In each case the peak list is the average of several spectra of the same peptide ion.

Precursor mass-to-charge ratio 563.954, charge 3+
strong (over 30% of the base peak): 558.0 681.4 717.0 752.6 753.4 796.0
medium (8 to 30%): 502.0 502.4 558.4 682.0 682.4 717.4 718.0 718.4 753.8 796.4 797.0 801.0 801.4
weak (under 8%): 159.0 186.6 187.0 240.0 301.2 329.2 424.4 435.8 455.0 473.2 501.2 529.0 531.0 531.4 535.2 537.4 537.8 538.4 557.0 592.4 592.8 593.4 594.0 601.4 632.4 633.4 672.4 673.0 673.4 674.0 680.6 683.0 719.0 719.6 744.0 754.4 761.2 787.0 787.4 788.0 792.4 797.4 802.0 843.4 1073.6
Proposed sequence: VSAAC(cam)QPESKPSISTK
Probability: 99%
Alternative assignments: none
Mods: carbamidomethylation on C5
Calculated monoisotopic mass: 1688.8403 Da
Intensity explained: 45%
Cleavages seen: 9 of 15
Ions assigned: 187.0 -> b2, 329.2 -> b4, 424.4 -> y8++, 502.0 -> y14+++, 535.2 -> y5, 537.4 -> y10++, 558.0 -> p-H2O+++, 601.4 -> y11++, 632.4 -> y6, 633.4 -> y6 isotope, 681.4 -> y12++, 717.0 -> y13++, 752.6 -> y14++, 796.0 -> y15++, 843.4 -> b8, 1073.6 -> y10

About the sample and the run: Sample source (organism): Danio rerio. Which fragmentation method? CID. Fragment masses are of low resolution, good to about 0.5 m/z.